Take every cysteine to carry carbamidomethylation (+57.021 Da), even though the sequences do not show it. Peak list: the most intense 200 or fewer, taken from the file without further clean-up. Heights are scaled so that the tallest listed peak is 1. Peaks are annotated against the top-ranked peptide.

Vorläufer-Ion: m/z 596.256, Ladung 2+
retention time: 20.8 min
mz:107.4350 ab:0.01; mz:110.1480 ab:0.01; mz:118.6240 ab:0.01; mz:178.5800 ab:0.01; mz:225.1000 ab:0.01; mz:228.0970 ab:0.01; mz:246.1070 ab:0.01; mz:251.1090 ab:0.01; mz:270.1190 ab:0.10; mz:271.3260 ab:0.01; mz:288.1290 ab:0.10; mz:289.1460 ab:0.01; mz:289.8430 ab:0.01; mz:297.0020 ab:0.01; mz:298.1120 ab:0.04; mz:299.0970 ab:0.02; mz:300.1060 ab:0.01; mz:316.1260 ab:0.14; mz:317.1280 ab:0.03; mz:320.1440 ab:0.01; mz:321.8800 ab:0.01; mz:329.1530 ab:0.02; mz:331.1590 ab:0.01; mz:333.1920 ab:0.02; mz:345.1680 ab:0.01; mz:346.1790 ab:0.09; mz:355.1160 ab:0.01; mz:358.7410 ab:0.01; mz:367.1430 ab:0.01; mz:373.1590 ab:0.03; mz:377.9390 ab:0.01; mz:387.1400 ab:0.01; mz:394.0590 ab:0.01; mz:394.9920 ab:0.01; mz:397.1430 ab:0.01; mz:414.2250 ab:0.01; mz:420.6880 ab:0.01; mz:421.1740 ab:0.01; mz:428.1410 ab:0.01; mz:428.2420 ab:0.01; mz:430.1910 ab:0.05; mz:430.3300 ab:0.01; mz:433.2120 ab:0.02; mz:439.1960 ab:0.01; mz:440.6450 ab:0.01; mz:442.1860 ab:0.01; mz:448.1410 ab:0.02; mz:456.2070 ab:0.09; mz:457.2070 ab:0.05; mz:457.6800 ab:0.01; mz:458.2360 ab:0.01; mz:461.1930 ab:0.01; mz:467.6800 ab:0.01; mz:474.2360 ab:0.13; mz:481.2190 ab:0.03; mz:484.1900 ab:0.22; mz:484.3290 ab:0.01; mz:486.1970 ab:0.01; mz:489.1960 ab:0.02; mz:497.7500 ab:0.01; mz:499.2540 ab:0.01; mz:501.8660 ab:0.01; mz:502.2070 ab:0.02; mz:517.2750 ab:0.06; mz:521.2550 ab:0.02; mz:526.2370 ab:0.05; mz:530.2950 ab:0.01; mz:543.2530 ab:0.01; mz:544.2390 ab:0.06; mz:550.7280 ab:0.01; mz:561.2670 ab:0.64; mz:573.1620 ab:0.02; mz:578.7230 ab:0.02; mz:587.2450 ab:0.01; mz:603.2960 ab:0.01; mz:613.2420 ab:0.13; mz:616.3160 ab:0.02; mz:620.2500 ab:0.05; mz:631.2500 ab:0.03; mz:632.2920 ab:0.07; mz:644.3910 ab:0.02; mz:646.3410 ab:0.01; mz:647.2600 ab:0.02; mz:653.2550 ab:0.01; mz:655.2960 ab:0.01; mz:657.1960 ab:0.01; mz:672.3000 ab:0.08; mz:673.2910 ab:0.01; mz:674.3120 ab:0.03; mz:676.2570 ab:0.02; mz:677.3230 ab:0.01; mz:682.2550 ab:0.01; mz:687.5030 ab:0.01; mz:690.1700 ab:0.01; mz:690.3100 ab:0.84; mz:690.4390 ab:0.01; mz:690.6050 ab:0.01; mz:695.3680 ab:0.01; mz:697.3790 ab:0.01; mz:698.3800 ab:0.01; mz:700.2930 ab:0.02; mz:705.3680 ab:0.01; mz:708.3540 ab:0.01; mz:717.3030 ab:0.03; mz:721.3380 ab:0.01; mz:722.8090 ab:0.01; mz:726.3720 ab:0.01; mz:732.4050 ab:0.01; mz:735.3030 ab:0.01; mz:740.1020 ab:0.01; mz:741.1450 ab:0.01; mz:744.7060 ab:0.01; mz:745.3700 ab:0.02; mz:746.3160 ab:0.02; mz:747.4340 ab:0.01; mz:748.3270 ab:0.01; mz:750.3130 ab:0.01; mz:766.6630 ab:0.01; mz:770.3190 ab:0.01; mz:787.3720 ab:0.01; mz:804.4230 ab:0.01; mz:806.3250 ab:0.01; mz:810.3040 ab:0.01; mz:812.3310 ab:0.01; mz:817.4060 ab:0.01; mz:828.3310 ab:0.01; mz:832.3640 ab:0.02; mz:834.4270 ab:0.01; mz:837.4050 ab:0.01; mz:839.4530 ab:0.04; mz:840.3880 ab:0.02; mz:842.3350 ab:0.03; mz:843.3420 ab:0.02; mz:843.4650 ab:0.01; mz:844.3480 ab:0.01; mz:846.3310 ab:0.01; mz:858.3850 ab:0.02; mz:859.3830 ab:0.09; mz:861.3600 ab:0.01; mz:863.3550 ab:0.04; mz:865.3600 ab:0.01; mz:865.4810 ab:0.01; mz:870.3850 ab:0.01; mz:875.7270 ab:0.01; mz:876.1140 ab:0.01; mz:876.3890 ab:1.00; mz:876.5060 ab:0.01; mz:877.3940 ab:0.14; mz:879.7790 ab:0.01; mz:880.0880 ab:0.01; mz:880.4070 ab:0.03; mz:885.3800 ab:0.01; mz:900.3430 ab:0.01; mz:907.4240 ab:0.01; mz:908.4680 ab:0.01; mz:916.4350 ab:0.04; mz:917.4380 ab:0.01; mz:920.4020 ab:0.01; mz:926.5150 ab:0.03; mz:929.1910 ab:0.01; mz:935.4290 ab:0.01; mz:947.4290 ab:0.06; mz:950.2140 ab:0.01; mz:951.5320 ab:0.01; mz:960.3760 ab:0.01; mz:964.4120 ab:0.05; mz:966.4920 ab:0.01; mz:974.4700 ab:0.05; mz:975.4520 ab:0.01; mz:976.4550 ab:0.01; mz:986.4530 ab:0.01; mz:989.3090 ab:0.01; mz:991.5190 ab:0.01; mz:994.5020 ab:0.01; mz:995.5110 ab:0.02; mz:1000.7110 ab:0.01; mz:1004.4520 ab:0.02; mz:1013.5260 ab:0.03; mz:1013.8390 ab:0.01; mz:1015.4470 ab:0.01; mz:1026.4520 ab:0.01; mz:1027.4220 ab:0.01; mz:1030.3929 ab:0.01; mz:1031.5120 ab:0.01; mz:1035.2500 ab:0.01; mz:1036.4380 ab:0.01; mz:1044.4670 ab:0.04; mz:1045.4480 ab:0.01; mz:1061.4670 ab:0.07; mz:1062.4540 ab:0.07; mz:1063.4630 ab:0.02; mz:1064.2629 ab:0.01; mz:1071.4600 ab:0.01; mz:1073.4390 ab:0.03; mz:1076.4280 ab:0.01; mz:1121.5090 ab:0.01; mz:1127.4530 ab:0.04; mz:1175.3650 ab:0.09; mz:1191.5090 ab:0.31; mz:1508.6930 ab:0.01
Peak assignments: 288.1290 -> a2; 298.1120 -> b2-H2O; 316.1260 -> b2; 317.1280 -> b2+i; 329.1530 -> y4-NH3; 345.1680 -> int(WW-CO); 346.1790 -> y4; 373.1590 -> int(WW); 430.1910 -> y8-NH3(2+); 474.2360 -> y5; 484.1900 -> b3-H2O; 502.2070 -> b3; 543.2530 -> y6-H2O; 544.2390 -> y6-NH3; 561.2670 -> y6; 587.2450 -> precursor-H2O(2+); 613.2420 -> b4-H2O; 631.2500 -> b4; 672.3000 -> y7-H2O; 673.2910 -> y7-NH3; 690.3100 -> y7; 828.3310 -> b6-H2O; 846.3310 -> b6; 858.3850 -> y8-H2O; 876.3890 -> y8; 877.3940 -> y8+i; 960.3760 -> b8; 1044.4670 -> y9-H2O; 1045.4480 -> y9-NH3; 1062.4540 -> y9; 1063.4630 -> y9+i; 1191.5090 -> precursor
Proposed peptide: EWWESQGGGR
Confidence: near certain
Monoisotopic mass: 1190.5105 Da
Share of listed intensity explained: 62%
From protein: Het-C-domain-containing protein (PDIGIT_LOCUS12639, A0A9W4UNZ0)
Position in protein: 539-548
Protein's organism: Periconia digitata

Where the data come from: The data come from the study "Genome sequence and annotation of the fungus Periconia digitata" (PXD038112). Taxonomy: Periconia digitata. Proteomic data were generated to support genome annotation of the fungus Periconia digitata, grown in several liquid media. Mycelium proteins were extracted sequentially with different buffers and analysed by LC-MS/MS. Conditions of this sample: strain: Y3 (CNCM I-4278); material: mycelium. Proteolytic enzyme: trypsin. The spectra were recorded on timsTOF Pro.